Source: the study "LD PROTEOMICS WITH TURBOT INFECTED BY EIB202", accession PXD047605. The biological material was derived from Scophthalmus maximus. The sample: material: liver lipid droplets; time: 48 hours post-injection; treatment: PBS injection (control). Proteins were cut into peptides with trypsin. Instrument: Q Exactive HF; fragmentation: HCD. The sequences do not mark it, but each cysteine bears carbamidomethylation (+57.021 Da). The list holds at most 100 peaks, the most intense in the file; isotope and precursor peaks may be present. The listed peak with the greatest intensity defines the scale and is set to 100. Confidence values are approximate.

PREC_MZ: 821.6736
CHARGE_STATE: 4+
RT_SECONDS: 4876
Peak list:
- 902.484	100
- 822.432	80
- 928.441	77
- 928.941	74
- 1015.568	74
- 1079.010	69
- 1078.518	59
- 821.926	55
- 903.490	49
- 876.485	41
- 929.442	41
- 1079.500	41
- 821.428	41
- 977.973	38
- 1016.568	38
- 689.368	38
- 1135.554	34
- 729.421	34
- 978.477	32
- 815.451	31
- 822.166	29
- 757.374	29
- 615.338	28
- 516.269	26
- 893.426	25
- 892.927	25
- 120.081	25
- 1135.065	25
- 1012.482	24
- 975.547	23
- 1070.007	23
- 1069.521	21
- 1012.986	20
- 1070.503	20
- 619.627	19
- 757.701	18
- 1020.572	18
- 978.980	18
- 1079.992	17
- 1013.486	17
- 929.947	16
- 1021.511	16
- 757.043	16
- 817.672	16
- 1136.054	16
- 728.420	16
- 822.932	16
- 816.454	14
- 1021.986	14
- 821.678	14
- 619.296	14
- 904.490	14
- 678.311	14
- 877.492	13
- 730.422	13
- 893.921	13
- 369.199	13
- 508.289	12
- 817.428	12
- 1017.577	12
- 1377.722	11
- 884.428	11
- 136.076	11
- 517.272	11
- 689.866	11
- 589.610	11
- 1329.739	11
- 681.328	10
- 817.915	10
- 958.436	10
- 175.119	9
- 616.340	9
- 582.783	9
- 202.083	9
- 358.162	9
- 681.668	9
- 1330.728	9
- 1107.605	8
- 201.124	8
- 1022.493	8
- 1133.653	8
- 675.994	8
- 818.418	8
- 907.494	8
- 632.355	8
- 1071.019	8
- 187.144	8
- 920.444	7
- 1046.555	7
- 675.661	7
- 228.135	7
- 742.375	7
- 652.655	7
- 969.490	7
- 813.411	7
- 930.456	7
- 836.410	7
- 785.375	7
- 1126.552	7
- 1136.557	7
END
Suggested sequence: EEQGRPFNPHYTITNAVSNIISSLVFGHR, 0.99
Modifications: none
Molecular formula: C146H223N43O44
Share of listed intensity explained: 61%
Bonds covered: 17 of 28
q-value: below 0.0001
Observed mass: 3282.665 Da
Labelled peaks:
120.081  immonium F
136.076  immonium Y
175.119  y1+
201.124  int. IS
202.083  int. SN
228.135  int. NI
369.199  y3+
508.289  y9++
516.269  y4+
517.272  y4+ iso1
615.338  y5+
616.340  y5+ iso1
619.296  b16+++
619.627  b16+++ iso1
678.311  b11++
681.328  b18+++
681.668  b18+++ iso1
728.420  y6+
757.043  b20+++
757.374  b20+++ iso1
785.375  b13++
815.451  y7+
816.454  y7+ iso1
817.428  parent-NH3++++
817.672  parent-NH3++++ iso1
817.915  parent-NH3++++ iso2
821.678  parent++++
892.927  b15++
893.426  b15++ iso1
893.921  b15++ iso2
902.484  y8+
903.490  y8+ iso1
904.490  y8+ iso2
928.441  b16++
928.941  b16++ iso1
929.442  b16++ iso2
929.947  b16++ iso3
958.436  b8+
977.973  b17++
978.477  b17++ iso1
978.980  b17++ iso2
1012.482  b18-H2O++
1012.986  b18-H2O++ iso1
1013.486  b18-H2O++ iso2
1015.568  y9+
1016.568  y9+ iso1
1017.577  y9+ iso2
1046.555  y19++
1069.521  b19-H2O++
1070.007  b19-NH3++
1070.503  b19-NH3++ iso1
1078.518  b19++
1126.552  b20-NH3++
1135.065  b20++
1329.739  y12+